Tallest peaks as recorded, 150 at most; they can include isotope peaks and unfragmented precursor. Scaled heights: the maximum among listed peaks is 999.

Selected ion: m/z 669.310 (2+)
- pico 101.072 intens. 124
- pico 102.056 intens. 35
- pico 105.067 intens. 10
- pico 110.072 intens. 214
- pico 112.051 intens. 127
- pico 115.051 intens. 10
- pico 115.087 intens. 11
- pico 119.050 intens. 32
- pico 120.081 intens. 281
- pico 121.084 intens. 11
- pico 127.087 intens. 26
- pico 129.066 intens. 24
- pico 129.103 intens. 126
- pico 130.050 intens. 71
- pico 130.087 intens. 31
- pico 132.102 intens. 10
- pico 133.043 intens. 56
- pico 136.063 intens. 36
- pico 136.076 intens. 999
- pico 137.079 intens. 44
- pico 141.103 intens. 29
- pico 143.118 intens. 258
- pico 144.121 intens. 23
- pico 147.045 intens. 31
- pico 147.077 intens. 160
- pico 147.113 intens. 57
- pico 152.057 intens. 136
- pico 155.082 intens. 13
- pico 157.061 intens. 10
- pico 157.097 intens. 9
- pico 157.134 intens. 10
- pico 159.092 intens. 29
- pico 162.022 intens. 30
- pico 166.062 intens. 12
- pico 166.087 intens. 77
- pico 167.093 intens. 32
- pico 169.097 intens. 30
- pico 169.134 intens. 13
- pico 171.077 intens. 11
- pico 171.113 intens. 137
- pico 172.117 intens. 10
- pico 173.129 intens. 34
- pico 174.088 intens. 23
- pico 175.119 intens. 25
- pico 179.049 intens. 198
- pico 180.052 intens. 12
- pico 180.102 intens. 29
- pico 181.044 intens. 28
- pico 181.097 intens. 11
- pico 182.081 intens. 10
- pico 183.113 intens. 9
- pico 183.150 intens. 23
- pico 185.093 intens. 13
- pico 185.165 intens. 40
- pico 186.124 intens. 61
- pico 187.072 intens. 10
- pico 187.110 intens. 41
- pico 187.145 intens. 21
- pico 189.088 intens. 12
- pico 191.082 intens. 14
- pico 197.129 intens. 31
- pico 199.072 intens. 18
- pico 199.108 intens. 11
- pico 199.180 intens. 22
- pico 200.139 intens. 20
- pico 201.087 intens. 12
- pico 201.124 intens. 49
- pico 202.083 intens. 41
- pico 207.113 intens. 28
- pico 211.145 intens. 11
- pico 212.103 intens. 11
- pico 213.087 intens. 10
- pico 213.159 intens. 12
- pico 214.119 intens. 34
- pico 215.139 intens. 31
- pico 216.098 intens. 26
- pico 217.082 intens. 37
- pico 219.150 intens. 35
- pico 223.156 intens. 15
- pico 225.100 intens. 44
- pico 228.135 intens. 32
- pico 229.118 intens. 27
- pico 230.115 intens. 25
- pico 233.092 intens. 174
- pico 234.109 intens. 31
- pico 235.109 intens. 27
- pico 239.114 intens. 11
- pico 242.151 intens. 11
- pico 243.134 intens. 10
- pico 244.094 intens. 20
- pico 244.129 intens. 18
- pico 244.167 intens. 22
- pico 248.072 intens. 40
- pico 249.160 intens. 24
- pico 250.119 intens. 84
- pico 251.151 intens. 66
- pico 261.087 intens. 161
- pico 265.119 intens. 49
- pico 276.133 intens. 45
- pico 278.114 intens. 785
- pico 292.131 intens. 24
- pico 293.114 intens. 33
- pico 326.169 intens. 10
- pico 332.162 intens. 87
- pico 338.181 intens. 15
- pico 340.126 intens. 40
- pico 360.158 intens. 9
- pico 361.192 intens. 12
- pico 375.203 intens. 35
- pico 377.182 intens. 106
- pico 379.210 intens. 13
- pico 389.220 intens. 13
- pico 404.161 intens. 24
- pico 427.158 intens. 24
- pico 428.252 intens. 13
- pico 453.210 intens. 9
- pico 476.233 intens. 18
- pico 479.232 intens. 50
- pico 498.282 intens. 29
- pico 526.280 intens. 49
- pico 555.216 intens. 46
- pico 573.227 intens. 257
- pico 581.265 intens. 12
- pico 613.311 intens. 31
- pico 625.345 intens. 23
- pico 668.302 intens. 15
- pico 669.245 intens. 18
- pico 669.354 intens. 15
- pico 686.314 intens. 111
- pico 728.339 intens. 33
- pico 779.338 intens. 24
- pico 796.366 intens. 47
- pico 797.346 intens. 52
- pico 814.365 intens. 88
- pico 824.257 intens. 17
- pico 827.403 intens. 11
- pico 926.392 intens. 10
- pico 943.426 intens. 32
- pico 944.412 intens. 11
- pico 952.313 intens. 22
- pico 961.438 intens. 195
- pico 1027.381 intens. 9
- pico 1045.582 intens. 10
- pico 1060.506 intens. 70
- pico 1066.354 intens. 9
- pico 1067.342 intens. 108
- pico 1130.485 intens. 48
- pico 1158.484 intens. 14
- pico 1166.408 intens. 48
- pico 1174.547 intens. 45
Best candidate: YNVFQIHSDSQ, probability 0.99
Elemental formula: C59H84N16O20; Monoisotopic mass: 1336.6048 Da; Share of listed intensity explained: 56%; Backbone bonds with an ion: 8 of 10; Protein: SEC24 homolog D, COPII coat complex component (Sec24d, Q6NXL1); Protein positions: 661-671; Measured neutral mass: 1336.605 Da; Termini: one end was not made by the enzyme
Fragment annotation:
* 136.08 = imm Y
* 278.11 = b2
* 120.08 = imm F
* 573.23 = y5
* 110.07 = imm H
* 961.44 = y8
* 261.09 = b2-NH3
* 147.08 = y1
* 101.07 = imm Q
* 686.31 = y6
* 377.18 = b3
* 814.37 = y7
* 250.12 = a2
* 130.05 = y1-NH3
* 1060.51 = y9
* 251.15 = int(IH)
* 186.12 = int(NV-CO)
* 797.35 = y7-NH3
* 526.28 = int(FQIH)
* 796.37 = y7-H2O
* 555.22 = y5-H2O
* 276.13 = int(FQ)
* 1174.55 = y10
* 137.08 = imm Y isotope
* 225.10 = int(HS)
* 340.13 = int(HSD)
* 217.08 = y2-NH3
* 375.20 = int(VFQ)
* 214.12 = int(NV)
* 943.43 = y8-H2O
* 234.11 = y2
* 216.10 = y2-H2O
* 129.07 = y1-H2O
* 427.16 = int(HSDS)
* 223.16 = int(IH-CO)
* 338.18 = int(IHS)
* 379.21 = int(QIH)
* 389.22 = int(FQI)
* 242.15 = int(QI)
* 121.08 = imm F isotope
* 944.41 = y8-NH3
* 360.16 = b3-NH3
* 453.21 = int(IHSD)

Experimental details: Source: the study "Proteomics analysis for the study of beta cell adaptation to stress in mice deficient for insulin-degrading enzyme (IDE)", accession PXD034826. Species sampled: Mus musculus. Recorded for this sample: strain: NOD; material: pancreatic islets. Digested with trypsin. Data acquired on timsTOF. Note that fragments of known charge are reported as if singly charged.